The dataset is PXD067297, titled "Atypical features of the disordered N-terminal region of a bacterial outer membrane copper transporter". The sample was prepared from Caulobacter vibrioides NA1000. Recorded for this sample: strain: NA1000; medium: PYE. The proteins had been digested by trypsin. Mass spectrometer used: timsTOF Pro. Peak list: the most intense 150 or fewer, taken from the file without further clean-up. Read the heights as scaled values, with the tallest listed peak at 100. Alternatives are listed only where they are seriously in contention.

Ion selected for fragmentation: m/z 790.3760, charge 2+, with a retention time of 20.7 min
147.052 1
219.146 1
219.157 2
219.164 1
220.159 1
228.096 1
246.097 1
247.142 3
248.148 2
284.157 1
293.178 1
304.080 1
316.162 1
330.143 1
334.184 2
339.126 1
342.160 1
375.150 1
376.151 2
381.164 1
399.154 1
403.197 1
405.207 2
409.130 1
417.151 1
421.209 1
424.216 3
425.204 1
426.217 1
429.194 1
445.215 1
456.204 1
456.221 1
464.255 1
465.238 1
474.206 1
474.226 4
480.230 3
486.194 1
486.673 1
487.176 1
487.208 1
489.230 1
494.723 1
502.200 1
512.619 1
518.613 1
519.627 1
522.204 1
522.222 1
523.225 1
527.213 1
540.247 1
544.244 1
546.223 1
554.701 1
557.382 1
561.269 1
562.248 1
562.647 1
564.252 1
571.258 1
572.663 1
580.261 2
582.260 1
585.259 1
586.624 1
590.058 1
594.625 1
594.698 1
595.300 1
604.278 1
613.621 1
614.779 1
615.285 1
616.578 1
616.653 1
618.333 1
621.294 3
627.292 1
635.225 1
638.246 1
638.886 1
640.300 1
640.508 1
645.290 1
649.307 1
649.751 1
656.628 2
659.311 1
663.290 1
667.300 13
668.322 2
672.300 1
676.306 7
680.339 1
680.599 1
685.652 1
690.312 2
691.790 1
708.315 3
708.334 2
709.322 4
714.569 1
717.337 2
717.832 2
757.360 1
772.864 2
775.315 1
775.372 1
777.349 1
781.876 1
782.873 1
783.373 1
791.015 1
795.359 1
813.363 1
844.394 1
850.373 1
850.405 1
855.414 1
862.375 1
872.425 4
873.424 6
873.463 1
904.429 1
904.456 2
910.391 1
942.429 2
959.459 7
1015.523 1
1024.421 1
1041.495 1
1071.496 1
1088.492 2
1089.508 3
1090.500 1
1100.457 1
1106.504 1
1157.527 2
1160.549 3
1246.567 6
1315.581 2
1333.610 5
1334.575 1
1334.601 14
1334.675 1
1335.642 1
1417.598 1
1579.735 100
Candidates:
#1 FVSSAESPVHDNYK (99%)
Modifications: none | Monoisotopic mass: 1578.7314 Da | Precursor error: +3.8 ppm | Bonds covered: 10 of 13 | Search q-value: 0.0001 | Taxon: Caulobacter vibrioides | Observed mass: 1578.737 Da
Peak labels: 424.216 y3, 676.306 y5, 775.372 y6, 872.425 y7, 959.459 y8, 480.230 y8²⁺, 1088.492 y9, 580.261 y10²⁺, 1246.567 y11, 1333.610 y12, 667.300 y12²⁺, 247.142 b2, 421.209 b4, 621.294 b6, 708.315 b7, 904.456 b9, 1041.495 b10, 522.222 y4-NH3, 757.360 y6-H2O, 855.414 y7-NH3, 942.429 y8-NH3, 571.258 y10-H2O²⁺, 614.779 y11-H2O²⁺, 1315.581 y12-H2O, 708.334 y13-NH3²⁺, 316.162 b3-H2O, 403.197 b4-H2O, 474.226 b5-H2O, 690.312 b7-H2O, 219.146 a2, 1579.735 precursor, 284.157 SPV internal, 334.184 PVH internal, 375.150 SSAE internal, 615.285 y11-H2O²⁺ M+1